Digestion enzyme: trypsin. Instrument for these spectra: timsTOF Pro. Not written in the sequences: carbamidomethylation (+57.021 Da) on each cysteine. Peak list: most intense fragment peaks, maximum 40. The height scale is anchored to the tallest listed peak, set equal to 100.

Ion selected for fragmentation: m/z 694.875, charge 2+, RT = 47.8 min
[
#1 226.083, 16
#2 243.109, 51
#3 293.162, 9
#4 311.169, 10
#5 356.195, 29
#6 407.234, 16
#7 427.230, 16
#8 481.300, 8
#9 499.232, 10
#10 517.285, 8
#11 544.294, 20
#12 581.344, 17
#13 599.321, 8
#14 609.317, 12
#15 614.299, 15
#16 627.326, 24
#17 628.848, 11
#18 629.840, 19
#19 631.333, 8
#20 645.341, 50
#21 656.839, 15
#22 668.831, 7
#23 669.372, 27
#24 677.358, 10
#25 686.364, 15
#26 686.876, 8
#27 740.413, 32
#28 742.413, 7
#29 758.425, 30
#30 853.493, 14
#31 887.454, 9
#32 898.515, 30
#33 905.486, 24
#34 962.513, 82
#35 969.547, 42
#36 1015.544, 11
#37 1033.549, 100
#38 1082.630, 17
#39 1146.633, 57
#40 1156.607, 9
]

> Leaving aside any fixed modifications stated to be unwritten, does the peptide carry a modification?
Yes, it carries oxidation on M11.

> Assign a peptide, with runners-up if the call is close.
NQIAGFITHLM[Oxidation]K
Match confidence: very high

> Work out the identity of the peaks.
226.083: b2-NH3; 243.109: b2; 356.195: b3; 407.234: y3; 427.230: b4; 499.232: internal THLM[Oxidation]; 517.285: y9^2; 544.294: y4; 581.344: y5-CH4SO; 614.299: b6-NH3; 627.326: y5-H2O; 628.848: y11-H2O^2; 645.341: y5; 686.364: p-NH3^2; 740.413: y6-H2O; 758.425: y6; 898.515: y8-CH4SO; 905.486: y7; 962.513: y8; 969.547: y9-CH4SO; 1015.544: y9-H2O; 1033.549: y9; 1146.633: y10

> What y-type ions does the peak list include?
y3, y4, y5, y6, y7, y8, y9 and y10.

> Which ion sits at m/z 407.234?
The ion observed at m/z 407.234 is y3. It represents the last 3 residues (LMK), charge 1+.

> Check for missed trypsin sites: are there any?
Count: 0.